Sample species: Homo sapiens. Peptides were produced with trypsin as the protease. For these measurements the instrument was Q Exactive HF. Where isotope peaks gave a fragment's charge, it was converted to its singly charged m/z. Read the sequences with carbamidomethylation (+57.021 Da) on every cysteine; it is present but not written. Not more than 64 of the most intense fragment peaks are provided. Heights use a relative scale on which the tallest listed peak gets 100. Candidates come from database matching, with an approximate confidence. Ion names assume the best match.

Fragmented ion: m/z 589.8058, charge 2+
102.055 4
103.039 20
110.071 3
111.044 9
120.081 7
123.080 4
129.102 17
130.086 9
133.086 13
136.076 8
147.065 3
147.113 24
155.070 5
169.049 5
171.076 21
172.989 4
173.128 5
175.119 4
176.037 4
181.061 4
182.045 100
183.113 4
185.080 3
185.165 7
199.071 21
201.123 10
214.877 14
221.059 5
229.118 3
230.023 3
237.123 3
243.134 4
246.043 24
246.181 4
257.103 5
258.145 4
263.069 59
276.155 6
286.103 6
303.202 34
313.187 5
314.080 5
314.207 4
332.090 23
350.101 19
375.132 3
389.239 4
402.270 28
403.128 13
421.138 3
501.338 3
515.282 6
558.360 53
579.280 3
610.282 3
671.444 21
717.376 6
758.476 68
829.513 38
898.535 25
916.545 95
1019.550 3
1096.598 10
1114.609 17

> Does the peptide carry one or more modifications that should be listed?
Yep: oxidation on M2.

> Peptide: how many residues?
12 residues in total.

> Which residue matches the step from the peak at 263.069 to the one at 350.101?
The gap equals 87.032 and corresponds to serine (S), which has a residue mass of 87.032.

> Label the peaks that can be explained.
129.102 = y1-H2O, 130.086 = y1-NH3, 147.113 = y1, 173.128 = SI-CO internal, 183.113 = SI-H2O internal, 199.071 = b2-CH4SO, 201.123 = SI internal, 246.181 = y2, 258.145 = SIG internal, 263.069 = b2, 286.103 = b3-CH4SO, 303.202 = y3, 313.187 = GVVG internal, 332.090 = b3-H2O, 350.101 = b3, 402.270 = y4, 403.128 = b4-H2O, 421.138 = b4, 501.338 = y5, 558.360 = y6, 671.444 = y7, 758.476 = y8, 829.513 = y9, 898.535 = y10-H2O, 916.545 = y10

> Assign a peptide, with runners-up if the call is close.
DM(+15.99)SASIGVVGVK
Confidence: 99%

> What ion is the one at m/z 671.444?
mz=671.444; ion=y7; description=the last 7 residues (IGVVGVK), charge 1+

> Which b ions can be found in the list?
b2, b3 and b4.